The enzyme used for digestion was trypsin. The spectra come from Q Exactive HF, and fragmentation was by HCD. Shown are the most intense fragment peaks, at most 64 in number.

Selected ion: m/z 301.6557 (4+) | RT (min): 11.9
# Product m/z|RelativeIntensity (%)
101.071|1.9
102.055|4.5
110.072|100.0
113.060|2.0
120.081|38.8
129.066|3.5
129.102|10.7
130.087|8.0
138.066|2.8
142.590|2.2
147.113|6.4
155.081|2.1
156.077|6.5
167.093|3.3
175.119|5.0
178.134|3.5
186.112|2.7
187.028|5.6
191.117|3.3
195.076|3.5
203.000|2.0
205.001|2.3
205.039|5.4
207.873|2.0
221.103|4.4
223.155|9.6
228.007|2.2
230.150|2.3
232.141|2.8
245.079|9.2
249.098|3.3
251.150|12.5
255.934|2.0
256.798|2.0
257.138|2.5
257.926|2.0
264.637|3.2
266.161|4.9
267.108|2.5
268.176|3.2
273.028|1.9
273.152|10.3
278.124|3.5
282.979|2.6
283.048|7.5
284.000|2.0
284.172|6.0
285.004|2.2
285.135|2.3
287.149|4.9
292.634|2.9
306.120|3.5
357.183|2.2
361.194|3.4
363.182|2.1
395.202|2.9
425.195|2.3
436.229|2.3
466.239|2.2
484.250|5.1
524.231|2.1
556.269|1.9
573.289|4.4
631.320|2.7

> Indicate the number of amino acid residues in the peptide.
Residues: 10.

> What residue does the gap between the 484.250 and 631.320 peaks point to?
Spacing 147.070 -> phenylalanine (F), residue mass 147.068.

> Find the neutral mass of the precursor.
It is 1202.594 Da, since (m/z − 1.00728) × 4 gives that value.

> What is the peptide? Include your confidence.
HLQGHFAEHK [99%]

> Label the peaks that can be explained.
147.113  y1
284.172  y2
142.590  y2++
484.250  y4
631.320  y5
256.798  y6+++
251.150  b2
436.229  b4
573.289  b5
287.149  b5++
129.102  y1-H2O
130.087  y1-NH3
266.161  y2-H2O
395.202  y3-H2O
466.239  y4-H2O
361.194  b3-H2O
223.155  a2
249.098  int EH-H2O
257.138  int HF-CO
267.108  int EH
285.135  int HF
101.071  imm Q
102.055  imm E
110.072  imm H
120.081  imm F

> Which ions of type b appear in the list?
b2, b4 and b5.

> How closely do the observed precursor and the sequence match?
Referenced to the computed m/z of 301.6559, the error is -0.7 ppm.